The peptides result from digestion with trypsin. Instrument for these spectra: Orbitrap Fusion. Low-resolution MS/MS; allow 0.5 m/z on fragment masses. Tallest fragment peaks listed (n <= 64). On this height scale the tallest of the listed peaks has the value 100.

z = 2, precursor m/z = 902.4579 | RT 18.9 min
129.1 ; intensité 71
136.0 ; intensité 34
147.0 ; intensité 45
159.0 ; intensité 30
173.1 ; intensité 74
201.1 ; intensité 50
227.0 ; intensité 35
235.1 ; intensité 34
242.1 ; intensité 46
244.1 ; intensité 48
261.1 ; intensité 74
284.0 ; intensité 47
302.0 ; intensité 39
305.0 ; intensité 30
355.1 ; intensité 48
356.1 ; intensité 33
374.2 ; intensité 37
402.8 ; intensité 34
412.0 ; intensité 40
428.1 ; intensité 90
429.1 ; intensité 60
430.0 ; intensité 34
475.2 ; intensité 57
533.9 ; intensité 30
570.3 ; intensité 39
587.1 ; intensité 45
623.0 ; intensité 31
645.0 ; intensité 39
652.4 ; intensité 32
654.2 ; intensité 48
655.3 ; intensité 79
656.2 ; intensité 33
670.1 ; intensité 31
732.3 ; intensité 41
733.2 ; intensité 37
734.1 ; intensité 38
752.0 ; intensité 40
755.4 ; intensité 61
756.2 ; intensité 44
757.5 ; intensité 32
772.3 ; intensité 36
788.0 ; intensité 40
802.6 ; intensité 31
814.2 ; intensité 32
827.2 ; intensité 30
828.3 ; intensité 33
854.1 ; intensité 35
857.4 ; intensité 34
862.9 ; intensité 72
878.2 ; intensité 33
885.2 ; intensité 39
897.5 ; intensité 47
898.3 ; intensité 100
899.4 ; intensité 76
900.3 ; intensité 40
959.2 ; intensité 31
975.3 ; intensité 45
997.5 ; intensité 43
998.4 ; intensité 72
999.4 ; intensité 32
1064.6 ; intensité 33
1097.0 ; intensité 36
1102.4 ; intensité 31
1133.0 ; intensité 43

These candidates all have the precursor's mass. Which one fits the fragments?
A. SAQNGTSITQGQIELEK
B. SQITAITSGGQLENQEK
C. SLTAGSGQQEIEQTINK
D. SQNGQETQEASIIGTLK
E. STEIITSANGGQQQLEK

The answer is C. Ion matches (b and y): 3 for A, 4 for B, 12 for C, 3 for D and 3 for E.

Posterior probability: 0.99
Matched peaks: 129.1: y1-H2O, 147.0: y1, 173.1: a2, 201.1: b2, 261.1: y2, 284.0: b3-H2O, 302.0: b3, 355.1: b4-H2O, 374.2: y3, 475.2: y4, 732.3: y6, 752.0: y14++, 802.6: y15++, 959.2: b10, 1102.4: y9